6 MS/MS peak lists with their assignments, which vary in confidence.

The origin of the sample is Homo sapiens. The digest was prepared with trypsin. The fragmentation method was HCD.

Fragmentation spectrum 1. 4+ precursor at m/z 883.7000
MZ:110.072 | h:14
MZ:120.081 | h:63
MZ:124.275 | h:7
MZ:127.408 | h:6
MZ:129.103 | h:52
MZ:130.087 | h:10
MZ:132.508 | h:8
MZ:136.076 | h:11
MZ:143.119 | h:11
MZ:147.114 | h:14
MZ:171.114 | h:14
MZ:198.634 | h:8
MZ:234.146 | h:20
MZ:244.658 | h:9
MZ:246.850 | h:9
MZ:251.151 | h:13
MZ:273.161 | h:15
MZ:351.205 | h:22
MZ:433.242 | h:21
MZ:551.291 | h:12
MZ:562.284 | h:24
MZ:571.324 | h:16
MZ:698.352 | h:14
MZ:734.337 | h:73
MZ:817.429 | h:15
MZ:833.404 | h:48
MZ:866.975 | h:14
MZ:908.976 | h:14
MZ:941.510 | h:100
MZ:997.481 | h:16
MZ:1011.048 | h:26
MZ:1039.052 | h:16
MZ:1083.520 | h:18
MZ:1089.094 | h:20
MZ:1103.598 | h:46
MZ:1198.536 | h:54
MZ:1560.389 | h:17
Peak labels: 147.11: y1 +K, 234.15: y2 +S, 433.24: y4 +AQ, 562.28: y5 +E, 734.34: y7 +GD, 833.40: y8 +V, 1198.54: y11 +DSY, 171.11: b2 +AV, 866.98: b16++, 1039.05: b20++, 129.10: y1-H2O, 130.09: y1-NH3, 143.12: a2, 110.07: immonium H, 120.08: immonium F, 136.08: immonium Y
Candidate: AVFPSIVGRPRHQGVMVGMGQKDSYVGDEAQSK with an M+1 precursor
P(correct): 90%
Chemical formula: C152H244N46O47S2; Share of listed intensity explained: 53%; Order not fixed by the main ion series: A1-V2, F3-M16, V17-G20, Q21-K22, D23-Y25, G27-D28, A30-Q31

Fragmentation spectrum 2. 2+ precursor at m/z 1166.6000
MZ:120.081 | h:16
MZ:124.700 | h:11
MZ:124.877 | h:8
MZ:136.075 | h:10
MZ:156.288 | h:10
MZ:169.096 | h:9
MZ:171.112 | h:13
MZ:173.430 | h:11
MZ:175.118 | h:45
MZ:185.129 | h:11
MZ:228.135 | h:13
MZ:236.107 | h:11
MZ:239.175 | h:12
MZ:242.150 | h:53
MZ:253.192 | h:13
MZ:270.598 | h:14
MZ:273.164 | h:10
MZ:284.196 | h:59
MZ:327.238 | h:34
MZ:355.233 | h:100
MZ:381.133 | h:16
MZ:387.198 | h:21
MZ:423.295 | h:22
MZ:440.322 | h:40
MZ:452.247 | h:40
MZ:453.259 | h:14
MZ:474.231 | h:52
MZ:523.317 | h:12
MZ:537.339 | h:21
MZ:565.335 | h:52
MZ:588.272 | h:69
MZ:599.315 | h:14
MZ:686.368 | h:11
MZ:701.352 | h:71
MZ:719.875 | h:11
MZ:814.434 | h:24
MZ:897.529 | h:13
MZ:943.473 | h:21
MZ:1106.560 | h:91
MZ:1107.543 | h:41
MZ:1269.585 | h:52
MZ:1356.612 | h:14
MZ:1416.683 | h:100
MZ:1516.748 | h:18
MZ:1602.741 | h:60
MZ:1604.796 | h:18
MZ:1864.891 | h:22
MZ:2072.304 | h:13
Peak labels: 175.12: y1 +R, 387.20: y3 +PD, 474.23: y4 +S, 588.27: y5 +N, 701.35: y6 +L, 814.43: y7 +I, 943.47: y8 +E, 1106.56: y9 +Y, 1416.68: y11 +FY, 171.11: b2 +LG, 284.20: b3 +L, 355.23: b4 +A, 565.34: b6-NH3, 897.53: b9-H2O, 327.24: a4, 185.13: int LA, 228.14: int LN, 242.15: int GLA, 120.08: immonium F, 136.08: immonium Y
Candidate: LGLALNFSVFYYEILNSPDR with an M+1 precursor
P(correct): 50%
Not ruled out: LGLALN[+0.9840]FSVFYYEILNSPDR 40%
Either deamidation, or the instrument picked a heavier isotope.
From protein: 14-3-3 protein epsilon (YWHAE, P62258)

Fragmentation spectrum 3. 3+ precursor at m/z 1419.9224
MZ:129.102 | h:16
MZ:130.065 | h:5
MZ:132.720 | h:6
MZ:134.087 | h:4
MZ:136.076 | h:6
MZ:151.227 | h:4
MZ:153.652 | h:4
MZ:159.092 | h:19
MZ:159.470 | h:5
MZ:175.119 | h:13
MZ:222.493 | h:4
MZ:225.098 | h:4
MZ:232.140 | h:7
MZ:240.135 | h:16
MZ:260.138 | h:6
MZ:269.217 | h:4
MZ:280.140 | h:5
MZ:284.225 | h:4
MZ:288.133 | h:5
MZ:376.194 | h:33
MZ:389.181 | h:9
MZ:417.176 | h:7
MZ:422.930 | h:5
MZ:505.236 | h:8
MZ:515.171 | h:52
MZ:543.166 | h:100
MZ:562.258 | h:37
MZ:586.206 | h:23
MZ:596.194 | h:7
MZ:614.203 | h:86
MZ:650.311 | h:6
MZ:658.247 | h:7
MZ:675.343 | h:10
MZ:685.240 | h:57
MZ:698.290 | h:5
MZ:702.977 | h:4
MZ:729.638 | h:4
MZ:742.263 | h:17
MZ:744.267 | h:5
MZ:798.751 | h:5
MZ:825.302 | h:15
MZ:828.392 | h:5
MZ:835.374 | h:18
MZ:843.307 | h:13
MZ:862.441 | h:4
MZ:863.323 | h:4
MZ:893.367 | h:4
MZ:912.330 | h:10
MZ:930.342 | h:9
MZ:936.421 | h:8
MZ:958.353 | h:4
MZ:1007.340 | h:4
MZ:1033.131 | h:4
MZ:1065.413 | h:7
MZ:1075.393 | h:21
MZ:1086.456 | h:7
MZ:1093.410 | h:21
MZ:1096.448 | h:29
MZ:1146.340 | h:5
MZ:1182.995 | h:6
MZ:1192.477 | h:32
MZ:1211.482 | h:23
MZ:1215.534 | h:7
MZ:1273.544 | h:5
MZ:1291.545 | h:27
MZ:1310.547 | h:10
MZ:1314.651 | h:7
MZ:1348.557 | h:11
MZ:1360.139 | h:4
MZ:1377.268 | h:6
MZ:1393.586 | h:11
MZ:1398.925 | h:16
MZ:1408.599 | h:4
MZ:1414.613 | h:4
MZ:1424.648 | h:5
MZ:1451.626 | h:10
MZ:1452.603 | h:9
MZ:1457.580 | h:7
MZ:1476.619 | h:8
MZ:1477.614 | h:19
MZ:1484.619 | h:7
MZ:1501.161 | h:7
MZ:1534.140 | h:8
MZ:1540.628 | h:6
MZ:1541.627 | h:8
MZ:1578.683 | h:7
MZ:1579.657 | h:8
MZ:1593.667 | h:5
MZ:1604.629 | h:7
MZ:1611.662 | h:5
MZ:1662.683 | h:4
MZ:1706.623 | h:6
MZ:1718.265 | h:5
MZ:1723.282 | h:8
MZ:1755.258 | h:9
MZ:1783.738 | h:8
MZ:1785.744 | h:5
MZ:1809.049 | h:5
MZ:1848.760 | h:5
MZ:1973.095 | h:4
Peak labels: 175.12: y1 +R, 232.14: y2 +G, 376.19: y4 +GS, 505.24: y5 +E, 562.26: y6 +G, 675.34: y7 +L, 835.37: y8 +C[+57.0215], 936.42: y9 +T, 1096.45: y10 +C[+57.0215], 1211.48: y11 +D, 1310.55: y12 +V, 1457.58: y13 +M[+15.9949], 1848.76: b31++, 1393.59: y13-CH4SO, 1476.62: b14-H2O, 280.14: int HAA, 389.18: int PYQ, 417.18: int ETW, 136.08: immonium Y, 159.09: immonium W
Candidate: C[+57.0215]FDHAAGTSYVVGETWEKPYQGWMM[+15.9949]VDC[+57.0215]TC[+57.0215]LGEGSGR
P(correct): 80%
Not ruled out: C[+57.0215]FDHAAGTSYVVGETWEKPYQGWM[+15.9949]MVDC[+57.0215]TC[+57.0215]LGEGSGR 10%
Too few site-determining ions to place the modification firmly.
From protein: Fibronectin (FN1, P02751)

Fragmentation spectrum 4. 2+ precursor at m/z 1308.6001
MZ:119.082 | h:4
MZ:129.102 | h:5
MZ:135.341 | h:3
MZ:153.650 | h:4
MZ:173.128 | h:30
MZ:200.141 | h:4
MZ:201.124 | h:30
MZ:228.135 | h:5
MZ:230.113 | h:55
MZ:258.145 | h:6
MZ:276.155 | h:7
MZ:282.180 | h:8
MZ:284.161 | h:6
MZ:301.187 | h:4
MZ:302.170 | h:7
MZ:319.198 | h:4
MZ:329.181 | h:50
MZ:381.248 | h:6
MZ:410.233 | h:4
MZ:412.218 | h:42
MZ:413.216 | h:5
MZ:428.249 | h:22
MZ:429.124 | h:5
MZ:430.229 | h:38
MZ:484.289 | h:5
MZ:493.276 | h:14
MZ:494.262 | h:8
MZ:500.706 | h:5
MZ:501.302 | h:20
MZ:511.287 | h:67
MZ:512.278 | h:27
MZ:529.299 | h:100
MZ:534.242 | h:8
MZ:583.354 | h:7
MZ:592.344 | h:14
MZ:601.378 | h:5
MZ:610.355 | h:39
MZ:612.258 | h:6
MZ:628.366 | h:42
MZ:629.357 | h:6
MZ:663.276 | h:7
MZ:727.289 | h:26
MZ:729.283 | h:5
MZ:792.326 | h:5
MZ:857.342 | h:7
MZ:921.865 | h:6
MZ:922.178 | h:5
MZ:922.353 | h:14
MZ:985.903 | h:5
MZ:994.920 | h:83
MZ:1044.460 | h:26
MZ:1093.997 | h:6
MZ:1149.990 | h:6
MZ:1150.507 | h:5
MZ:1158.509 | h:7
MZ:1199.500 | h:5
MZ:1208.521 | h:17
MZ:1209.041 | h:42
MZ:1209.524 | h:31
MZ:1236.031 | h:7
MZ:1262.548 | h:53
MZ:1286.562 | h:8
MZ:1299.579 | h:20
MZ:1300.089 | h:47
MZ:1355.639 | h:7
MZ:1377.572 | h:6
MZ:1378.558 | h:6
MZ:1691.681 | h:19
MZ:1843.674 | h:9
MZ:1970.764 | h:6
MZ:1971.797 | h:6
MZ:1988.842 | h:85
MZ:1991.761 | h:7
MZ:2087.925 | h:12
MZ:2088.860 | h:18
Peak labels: 276.16: y2 +EK, 534.24: y4 +EE, 663.28: y5 +E, 792.33: y6 +E, 1262.55: y10, 1377.57: y11 +N[+0.9840], 1691.68: y14 +GQE, 1988.84: y17 +PAE, 994.92: y17++, 2087.93: y18 +V, 1044.46: y18++, 1094.00: y19++ +V, 1208.52: y21++ +TQ, 201.12: b2 +TV, 302.17: b3 +T, 430.23: b4 +Q, 529.30: b5 +V, 628.37: b6 +V, 129.10: y1-H2O, 258.15: y2-H2O, 1971.80: y17-NH3, 985.90: y17-H2O++, 284.16: b3-H2O, 412.22: b4-H2O, 511.29: b5-H2O, 512.28: b5-NH3, 610.36: b6-H2O, 173.13: a2, 501.30: a5, 1299.58: precursor-H2O++, 1300.09: precursor-NH3++, 200.14: int QV-CO, 228.14: int QV, 230.11: int TQ, 329.18: int VTQ, 428.25: int VTQV
Candidate: TVTQVVPAEGQEN[+0.9840]GQREEEEEEK
P(correct): 98%
Chemical formula: C106H170N30O47; Mass error: +0.8 ppm; Share of listed intensity explained: 75%; From protein: Apoptotic chromatin condensation inducer in the nucleus (ACIN1, Q9UKV3); Order not fixed by the main ion series: T1-V2, P7-E9, G10-E12, G14-E17, E22-K23

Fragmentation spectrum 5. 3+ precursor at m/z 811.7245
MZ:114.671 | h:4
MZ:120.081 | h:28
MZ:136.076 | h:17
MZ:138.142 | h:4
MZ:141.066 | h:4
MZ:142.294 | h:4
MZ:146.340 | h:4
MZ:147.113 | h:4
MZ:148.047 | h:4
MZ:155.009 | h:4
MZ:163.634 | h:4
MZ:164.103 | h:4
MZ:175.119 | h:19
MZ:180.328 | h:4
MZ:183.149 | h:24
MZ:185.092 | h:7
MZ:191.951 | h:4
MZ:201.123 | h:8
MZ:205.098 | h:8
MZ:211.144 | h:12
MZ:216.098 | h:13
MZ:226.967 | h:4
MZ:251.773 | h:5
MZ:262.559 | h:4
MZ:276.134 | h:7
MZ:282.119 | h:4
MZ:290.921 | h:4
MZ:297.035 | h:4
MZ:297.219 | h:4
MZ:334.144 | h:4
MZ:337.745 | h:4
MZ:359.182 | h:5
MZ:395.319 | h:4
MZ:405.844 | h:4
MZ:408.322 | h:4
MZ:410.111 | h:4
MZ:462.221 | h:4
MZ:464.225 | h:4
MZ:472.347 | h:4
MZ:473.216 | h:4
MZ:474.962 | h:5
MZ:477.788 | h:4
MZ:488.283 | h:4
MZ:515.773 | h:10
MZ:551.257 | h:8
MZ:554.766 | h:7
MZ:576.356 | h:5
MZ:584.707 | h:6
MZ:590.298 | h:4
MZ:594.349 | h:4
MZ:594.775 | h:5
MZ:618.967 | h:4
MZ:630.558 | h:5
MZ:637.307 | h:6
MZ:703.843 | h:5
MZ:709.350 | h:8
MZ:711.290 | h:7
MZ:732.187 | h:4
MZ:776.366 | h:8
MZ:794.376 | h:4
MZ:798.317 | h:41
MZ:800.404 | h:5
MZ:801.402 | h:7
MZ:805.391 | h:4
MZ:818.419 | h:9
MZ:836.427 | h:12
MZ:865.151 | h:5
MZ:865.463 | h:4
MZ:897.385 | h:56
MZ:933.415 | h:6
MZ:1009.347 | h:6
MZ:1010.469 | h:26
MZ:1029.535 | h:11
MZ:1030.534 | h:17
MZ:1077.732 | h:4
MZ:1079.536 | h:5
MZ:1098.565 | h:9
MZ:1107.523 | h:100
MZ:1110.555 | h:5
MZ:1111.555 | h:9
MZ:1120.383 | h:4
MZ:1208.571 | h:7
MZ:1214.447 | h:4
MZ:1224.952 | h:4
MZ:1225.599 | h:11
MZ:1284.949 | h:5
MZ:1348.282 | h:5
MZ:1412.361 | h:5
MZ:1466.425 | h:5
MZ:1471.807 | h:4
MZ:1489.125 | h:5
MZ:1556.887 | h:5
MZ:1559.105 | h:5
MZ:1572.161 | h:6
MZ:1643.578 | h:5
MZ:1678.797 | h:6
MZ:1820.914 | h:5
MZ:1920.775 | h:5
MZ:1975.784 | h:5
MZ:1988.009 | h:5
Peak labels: 175.12: y1 +R, 551.26: y4 +NFD, 276.13: y4++, 711.29: y5 +C[+57.0215], 798.32: y6 +S, 897.39: y7 +V, 1010.47: y8 +I, 1107.52: y9 +P, 1208.57: y10 +T, 464.23: b4, 836.43: b8, 1111.56: b11 +FGA, 1225.60: b12 +N, 818.42: b16++, 1678.80: y15-H2O, 359.18: b3-H2O, 703.84: b14-NH3++, 183.15: int PI-CO, 201.12: int TV, 205.10: int FG, 211.14: int PI, 216.10: int NT, 120.08: immonium F
Candidate: [-17.0265]-QKHSATTVFGANTPIVSC[+57.0215]NFDR
P(correct): 99%
Chemical formula: C105H161N31O34S; Mass error: -1.1 ppm; Share of listed intensity explained: 52%; From protein: Myoferlin (MYOF, Q9NZM1); Order not fixed by the main ion series: Q1-S4, A5-V8, F9-A11, N19-D21

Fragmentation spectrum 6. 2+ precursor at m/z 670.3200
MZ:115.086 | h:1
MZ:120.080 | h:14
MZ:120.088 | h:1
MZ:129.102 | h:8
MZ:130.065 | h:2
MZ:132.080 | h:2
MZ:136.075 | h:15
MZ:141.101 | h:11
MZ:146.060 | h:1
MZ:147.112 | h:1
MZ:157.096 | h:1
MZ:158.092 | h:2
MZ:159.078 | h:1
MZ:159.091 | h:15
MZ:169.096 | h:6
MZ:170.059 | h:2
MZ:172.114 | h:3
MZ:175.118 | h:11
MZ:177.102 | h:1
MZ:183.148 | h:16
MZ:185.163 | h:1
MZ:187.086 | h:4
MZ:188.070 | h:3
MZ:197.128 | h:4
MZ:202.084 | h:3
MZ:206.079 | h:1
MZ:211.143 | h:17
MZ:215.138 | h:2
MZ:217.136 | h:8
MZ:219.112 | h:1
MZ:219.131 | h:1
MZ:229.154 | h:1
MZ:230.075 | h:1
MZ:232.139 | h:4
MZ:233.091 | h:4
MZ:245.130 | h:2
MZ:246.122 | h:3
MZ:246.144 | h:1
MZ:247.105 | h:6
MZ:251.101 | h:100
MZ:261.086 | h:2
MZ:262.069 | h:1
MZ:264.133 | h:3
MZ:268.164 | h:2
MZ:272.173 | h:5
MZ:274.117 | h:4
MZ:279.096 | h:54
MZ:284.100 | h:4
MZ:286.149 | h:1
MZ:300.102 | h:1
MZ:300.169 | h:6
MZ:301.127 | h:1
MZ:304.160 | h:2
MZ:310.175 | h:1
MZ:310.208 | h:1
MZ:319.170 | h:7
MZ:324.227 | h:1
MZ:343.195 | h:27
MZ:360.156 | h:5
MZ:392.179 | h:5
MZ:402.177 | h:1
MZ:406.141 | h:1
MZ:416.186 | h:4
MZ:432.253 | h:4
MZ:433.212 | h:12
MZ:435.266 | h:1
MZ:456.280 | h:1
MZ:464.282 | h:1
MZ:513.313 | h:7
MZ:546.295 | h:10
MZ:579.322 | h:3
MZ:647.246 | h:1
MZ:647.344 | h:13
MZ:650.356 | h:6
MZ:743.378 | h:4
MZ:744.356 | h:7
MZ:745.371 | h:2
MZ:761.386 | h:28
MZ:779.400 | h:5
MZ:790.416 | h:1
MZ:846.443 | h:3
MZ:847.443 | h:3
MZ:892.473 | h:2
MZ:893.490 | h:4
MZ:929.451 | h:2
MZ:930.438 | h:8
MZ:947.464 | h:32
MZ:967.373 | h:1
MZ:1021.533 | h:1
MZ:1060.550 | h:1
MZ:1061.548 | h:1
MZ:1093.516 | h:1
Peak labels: 175.12: y1 +R, 232.14: y2 +G, 319.17: y3 +S, 433.21: y4 +N, 546.30: y5 +L, 647.34: y6 +T, 761.39: y7 +N, 947.46: y8 +W, 1060.55: y9 +I, 279.10: b2 +DY, 392.18: b3 +I, 158.09: y1-NH3, 416.19: y4-NH3, 743.38: y7-H2O, 744.36: y7-NH3, 929.45: y8-H2O, 930.44: y8-NH3, 261.09: b2-H2O, 251.10: a2, 197.13: int TL-H2O, 215.14: int TL, 272.17: int IW-CO, 300.17: int IW, 301.13: int WN, 402.18: int WNT, 136.08: immonium Y, 159.09: immonium W, 1061.55: y9 13C
Candidate: DYIWNTLNSGR with an M+1 precursor
P(correct): 90%
Chemical formula: C59H87N17O19; Share of listed intensity explained: 60%; From protein: Citrate synthase, mitochondrial (CS, O75390); Order not fixed by the main ion series: D1-Y2